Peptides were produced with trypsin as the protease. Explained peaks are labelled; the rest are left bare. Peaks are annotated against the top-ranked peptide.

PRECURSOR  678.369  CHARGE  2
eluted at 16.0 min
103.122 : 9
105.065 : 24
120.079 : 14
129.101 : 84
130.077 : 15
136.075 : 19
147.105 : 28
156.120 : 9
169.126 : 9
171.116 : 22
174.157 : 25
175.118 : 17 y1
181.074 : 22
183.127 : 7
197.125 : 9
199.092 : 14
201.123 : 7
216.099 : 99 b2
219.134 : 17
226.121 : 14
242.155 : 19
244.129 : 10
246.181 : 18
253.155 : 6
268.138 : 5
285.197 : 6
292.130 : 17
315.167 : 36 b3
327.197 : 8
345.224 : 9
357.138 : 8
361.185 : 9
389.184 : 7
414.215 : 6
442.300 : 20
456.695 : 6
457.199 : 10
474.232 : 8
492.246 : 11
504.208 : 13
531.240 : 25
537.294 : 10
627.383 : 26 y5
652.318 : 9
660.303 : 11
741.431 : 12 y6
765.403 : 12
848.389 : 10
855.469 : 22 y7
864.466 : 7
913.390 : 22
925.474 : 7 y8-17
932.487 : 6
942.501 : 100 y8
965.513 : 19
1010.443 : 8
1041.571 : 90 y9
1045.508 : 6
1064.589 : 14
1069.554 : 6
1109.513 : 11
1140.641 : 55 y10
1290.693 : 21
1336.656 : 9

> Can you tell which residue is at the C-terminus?
Arginine, R.

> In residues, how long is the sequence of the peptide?
The peptide is 12 residues long.

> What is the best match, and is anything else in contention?
1. SQVVSNNPELIR (very strong, 99%)

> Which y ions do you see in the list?
y1, y5, y6, y7, y8, y9 and y10.